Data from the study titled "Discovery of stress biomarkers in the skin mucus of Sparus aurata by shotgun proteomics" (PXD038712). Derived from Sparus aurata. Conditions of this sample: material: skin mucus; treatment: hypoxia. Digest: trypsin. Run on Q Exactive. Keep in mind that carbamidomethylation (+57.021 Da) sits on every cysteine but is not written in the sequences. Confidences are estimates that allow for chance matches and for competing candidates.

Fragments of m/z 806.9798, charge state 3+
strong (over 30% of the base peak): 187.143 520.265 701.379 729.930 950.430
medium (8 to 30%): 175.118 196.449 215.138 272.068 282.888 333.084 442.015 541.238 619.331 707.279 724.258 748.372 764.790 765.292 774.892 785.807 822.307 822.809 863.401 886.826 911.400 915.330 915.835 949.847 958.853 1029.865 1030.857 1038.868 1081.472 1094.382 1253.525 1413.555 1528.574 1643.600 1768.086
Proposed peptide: TLQCSGEDDCGDMSDEVGCKR [99%]
Chemical formula: C90H147N29O41S4
Mass error: -0.7 ppm
Explained intensity: 73%
Backbone bonds with an ion: 16 of 20
Protein's organism: Sparus aurata
Precursor neutral mass: 2417.918 Da
Residues the ladder does not order: T1-L2, G11-D12, G18-K20
Interpreted peaks: y1 (175.118) | a2 (187.143) | b2 (215.138) | internal-DCG (333.084) | y4 (520.265) | y9++ (541.238) | y5 (619.331) | y12++ (707.279) | y6 (748.372) | y13++ (764.790) | y13++ isotope (765.292) | y14++ (822.307) | y14++ isotope (822.809) | y7 (863.401) | y15++ (886.826) | y16++ (915.330) | y16++ isotope (915.835) | y17-H2O++ (949.847) | y8 (950.430) | y17++ (958.853) | y18-H2O++ (1029.865) | y18++ (1038.868) | y9 (1081.472) | y19-NH3++ (1094.382) | y11 (1253.525) | y12 (1413.555) | y13 (1528.574) | y14 (1643.600)